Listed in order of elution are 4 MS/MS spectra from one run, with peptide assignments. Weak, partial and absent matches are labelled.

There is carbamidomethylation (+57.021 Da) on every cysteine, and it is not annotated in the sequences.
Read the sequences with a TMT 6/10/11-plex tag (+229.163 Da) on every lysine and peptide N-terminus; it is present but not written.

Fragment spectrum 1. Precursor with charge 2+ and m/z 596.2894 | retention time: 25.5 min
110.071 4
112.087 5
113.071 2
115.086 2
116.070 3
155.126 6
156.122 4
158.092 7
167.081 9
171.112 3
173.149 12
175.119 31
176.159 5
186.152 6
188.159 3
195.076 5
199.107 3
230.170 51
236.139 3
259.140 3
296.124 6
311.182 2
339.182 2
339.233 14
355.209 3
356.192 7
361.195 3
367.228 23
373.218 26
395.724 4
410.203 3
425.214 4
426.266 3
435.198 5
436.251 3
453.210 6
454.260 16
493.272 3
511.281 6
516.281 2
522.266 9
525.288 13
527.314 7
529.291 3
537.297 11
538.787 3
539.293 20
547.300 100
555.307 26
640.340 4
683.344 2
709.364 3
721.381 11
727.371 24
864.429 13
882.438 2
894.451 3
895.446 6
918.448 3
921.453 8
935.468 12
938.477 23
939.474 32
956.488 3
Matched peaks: 175.119 is y1 +R | 373.218 is y3 +PT | 367.228 is b1 +H | 454.260 is b2 +S | 555.307 is b3 +T | 158.092 is y1-NH3 | 259.140 is y2-NH3 | 355.209 is y3-H2O | 356.192 is y3-NH3 | 539.293 is y5-H3PO4 | 640.340 is y6-H3PO4 | 727.371 is y7-H3PO4 | 436.251 is b2-H2O | 537.297 is b3-H2O | 721.381 is b5-H3PO4 | 361.195 is b5-H3PO4^2 | 339.233 is a1 | 426.266 is a2 | 527.314 is a3 | 547.300 is parent-H3PO4^2 | 171.112 is internal-TP-CO | 199.107 is internal-TP | 110.071 is Imm-H | 112.087 is Imm-R-NH3 | 230.170 is intact tag
Top hit: HSTPS[+79.9663]PTR (0.99)
PTMs: phosphorylation on S5

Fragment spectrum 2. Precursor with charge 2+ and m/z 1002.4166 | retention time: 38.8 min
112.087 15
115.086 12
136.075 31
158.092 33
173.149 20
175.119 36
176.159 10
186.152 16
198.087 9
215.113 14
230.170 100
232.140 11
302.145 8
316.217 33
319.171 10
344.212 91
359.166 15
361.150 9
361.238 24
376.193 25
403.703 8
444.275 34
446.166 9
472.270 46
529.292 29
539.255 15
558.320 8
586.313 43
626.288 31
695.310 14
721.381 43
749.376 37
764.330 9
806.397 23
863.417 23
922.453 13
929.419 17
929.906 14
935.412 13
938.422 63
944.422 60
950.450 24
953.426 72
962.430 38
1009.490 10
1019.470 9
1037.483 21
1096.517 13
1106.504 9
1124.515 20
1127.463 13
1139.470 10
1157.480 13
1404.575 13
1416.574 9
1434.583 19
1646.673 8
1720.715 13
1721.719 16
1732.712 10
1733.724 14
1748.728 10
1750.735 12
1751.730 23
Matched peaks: 175.119 is y1 +R | 232.140 is y2 +G | 319.171 is y3 +S | 376.193 is y4 +G | 539.255 is y5 +Y | 626.288 is y6 +S | 344.212 is b1 +N | 472.270 is b2 +Q | 529.292 is b3 +G | 586.313 is b4 +G | 749.376 is b5 +Y | 806.397 is b6 +G | 863.417 is b7 +G | 950.450 is b8 +S | 1037.483 is b9 +S | 1124.515 is b10 +S | 158.092 is y1-NH3 | 215.113 is y2-NH3 | 302.145 is y3-NH3 | 359.166 is y4-NH3 | 695.310 is y7-H3PO4 | 1157.480 is y13-H3PO4 | 1434.583 is y16-H3PO4 | 1019.470 is b9-H2O | 1106.504 is b10-H2O | 316.217 is a1 | 444.275 is a2 | 558.320 is a4 | 721.381 is a5 | 922.453 is a8 | 1009.490 is a9 | 1096.517 is a10 | 953.426 is parent-H3PO4^2 | 112.087 is Imm-R-NH3 | 136.075 is Imm-Y | 230.170 is intact tag
Top hit: NQGGYGGSSSSS[+79.9663]SYGSGR (0.90); or NQGGYGGSSSS[+79.9663]SSYGSGR (0.05)
Positional isomers that this scan does not fully resolve.
PTMs: phosphorylation on S12

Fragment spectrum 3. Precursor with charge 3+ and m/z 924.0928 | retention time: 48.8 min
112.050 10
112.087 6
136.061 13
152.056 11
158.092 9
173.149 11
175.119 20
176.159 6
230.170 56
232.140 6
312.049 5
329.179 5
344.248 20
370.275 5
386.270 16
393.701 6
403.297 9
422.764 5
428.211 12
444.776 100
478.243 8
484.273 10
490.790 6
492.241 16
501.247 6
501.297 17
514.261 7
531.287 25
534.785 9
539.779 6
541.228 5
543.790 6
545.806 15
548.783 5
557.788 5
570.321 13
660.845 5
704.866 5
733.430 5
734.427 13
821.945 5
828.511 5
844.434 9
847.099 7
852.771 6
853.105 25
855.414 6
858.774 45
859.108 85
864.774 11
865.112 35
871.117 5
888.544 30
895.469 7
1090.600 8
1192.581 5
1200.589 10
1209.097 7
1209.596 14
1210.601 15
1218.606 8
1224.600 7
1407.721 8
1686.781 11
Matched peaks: 175.119 is y1 +R | 232.140 is y2 +G | 531.287 is y5 +PTT | 888.544 is y6 +K | 444.776 is y6^2 | 1090.600 is y8 +SD | 545.806 is y8^2 | 660.845 is y10^2 +TE | 1407.721 is y11 +S | 386.270 is b1 +R | 501.297 is b2 +D | 158.092 is y1-NH3 | 514.261 is y5-NH3 | 484.273 is b2-NH3 | 570.321 is b3-H3PO4 | 329.179 is b4-H3PO4^2 | 393.701 is b5-H3PO4^2 | 541.228 is b7-H3PO4^2 | 112.087 is Imm-R-NH3 | 230.170 is intact tag
Top hit: RDS[+79.9663]SES[+79.9663]QLASTESDKPTTGR (0.35); or RDSS[+79.9663]ES[+79.9663]QLASTESDKPTTGR (0.25); or RDS[+79.9663]SESQLAS[+79.9663]TESDKPTTGR (0.15); or RDSS[+79.9663]ESQLAS[+79.9663]TESDKPTTGR (0.10)
Positional isomers that this scan does not fully resolve.

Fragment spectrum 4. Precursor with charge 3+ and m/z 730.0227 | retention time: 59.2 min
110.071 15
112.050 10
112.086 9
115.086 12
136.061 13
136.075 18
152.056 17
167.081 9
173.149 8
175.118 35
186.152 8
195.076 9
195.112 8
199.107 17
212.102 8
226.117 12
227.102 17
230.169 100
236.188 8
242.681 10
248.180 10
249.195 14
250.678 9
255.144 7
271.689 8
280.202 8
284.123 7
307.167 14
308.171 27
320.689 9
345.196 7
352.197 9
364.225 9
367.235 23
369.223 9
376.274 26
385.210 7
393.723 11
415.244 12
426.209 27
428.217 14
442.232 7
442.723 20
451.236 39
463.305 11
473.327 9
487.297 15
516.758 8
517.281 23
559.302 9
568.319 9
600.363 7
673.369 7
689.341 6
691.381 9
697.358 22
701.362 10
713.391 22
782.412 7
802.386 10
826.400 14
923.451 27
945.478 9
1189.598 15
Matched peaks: 175.118 is y1 +R | 487.297 is y4 +LAQ | 713.391 is y6 +PE | 271.689 is b2^2 +RR | 393.723 is b4^2 +DE | 451.236 is b5^2 +D | 516.758 is b6^2 +M | 782.412 is y7-H3PO4 | 945.478 is y8-H3PO4 | 1189.598 is y10-H3PO4 | 320.689 is b3-NH3^2 | 385.210 is b4-NH3^2 | 442.232 is b5-H2O^2 | 442.723 is b5-NH3^2 | 689.341 is b9-H3PO4^2 | 802.386 is b11-H3PO4^2 | 697.358 is parent-H3PO4^3 | 112.086 is Imm-R-NH3 | 136.075 is Imm-Y | 230.169 is intact tag
Top hit: RRDEDMLYS[+79.9663]PELAQR (0.90)
PTMs: phosphorylation on S9

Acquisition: Sample source (organism): Homo sapiens. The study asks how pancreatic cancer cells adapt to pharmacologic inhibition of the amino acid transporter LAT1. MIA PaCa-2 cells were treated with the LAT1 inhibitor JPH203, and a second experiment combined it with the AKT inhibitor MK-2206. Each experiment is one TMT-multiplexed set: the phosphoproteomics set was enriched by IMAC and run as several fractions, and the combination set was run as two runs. Cell lysates digested, labelled with tandem mass tags, phosphopeptides enriched by immobilized metal affinity chromatography (stepwise elution fractions); LC-MS/MS on a Q Exactive with MS2-based TMT quantitation. The proteins underwent trypsin digestion. Acquisition instrument: Q Exactive.